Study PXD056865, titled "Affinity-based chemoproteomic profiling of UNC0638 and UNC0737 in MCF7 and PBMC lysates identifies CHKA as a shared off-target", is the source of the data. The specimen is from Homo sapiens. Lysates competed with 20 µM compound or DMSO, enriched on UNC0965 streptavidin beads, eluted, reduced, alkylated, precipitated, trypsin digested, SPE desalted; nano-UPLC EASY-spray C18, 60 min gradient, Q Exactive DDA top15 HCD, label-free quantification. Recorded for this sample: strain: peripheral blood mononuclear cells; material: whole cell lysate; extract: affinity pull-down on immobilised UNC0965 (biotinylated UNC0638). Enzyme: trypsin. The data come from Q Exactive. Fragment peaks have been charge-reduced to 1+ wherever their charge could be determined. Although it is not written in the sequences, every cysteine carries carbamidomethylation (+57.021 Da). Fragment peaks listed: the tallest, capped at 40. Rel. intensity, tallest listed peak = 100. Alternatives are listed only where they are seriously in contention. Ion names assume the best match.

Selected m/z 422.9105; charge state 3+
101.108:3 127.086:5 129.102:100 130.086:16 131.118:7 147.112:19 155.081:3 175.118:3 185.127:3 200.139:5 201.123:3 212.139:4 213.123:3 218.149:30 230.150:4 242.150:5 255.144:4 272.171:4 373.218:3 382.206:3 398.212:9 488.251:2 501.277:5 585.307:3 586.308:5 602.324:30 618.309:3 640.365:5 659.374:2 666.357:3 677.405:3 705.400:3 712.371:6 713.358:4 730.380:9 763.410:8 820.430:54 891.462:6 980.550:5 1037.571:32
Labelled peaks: y1-18 (129.10) | y10 (1037.57) | y2 (218.15) | y1 (147.11) | y1-17 (130.09) | int GPSR (398.21) | y2-18 (200.14) | y9 (980.55) | y6 (640.37) | b2 (230.15) | b2-18 (212.14) | y2-17 (201.12) | b2-17 (213.12) | imm. K (101.11)
Best candidate: TKGPSRPPLDAK [90%]
Modifications: none
Calculated mass: 1265.7092 Da
Precursor error: +0.4 ppm
Explained intensity: 56%
Cleavages seen: 5 of 11
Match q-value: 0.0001
Taxon: Homo sapiens
Precursor neutral mass: 1265.710 Da
Order not fixed by the main ion series: T1-K2, P4-R6, P7-D10